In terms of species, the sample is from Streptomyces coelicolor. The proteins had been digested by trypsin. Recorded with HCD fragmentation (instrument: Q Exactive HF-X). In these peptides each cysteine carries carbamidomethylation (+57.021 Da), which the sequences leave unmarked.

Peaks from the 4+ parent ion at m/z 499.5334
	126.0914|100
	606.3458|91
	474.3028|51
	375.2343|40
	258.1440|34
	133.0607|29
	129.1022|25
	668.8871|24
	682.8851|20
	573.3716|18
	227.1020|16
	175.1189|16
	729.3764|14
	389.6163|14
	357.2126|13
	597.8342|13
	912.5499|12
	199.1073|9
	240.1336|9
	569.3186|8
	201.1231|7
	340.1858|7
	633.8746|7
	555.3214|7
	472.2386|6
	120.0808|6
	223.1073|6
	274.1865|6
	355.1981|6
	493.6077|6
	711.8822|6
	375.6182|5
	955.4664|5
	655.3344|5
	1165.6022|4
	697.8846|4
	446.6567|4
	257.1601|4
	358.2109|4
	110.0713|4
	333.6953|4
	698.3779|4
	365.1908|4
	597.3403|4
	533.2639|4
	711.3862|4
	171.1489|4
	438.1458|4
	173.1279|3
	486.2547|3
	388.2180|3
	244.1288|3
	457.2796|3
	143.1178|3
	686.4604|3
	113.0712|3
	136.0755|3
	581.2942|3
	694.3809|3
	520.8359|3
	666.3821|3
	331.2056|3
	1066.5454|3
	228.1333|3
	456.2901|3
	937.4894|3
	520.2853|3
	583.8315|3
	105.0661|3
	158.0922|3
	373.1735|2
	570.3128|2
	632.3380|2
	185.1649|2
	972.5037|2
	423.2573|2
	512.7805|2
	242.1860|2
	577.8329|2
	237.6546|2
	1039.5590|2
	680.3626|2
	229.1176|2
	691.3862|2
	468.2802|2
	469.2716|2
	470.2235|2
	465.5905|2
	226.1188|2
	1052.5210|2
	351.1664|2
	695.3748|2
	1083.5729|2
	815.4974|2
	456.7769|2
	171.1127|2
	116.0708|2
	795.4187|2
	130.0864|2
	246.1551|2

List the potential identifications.
SK[Acetyl]VEKDPEKPEIVVTVR
Confidence: high, 95%
Also possible: none

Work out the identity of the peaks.
y1 175.1189
y2 274.1865
y3 375.2343
y4 474.3028
y4^2+ 237.6546
y5 573.3716
y6 686.4604
y7 815.4974
y8 912.5499
y8^2+ 456.7769
y11^2+ 633.8746
y12^2+ 691.3862
b2 258.1440
b3 357.2126
b4 486.2547
b6 729.3764
b6^2+ 365.1908
b8 955.4664
b9 1083.5729
b11^2+ 655.3344
b12^2+ 711.8822
y1-NH3 158.0922
y2-NH3 257.1601
y3-NH3 358.2109
y4-H2O 456.2901
y4-NH3 457.2796
b2-H2O 240.1336
b3-NH3 340.1858
b9-NH3 1066.5454
internal PEK 355.1981
internal EKD 373.1735
internal KPEI 468.2802
internal EKDP 470.2235
internal VEKD 472.2386
internal PEKPE 581.2942
internal PEKPEI 694.3809
immonium K(ac)-NH3 126.0914
immonium K(ac) 143.1178

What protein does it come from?
DNA-binding response regulator MtrA (SCO3013, Q9KYW8), residues 204 to 220.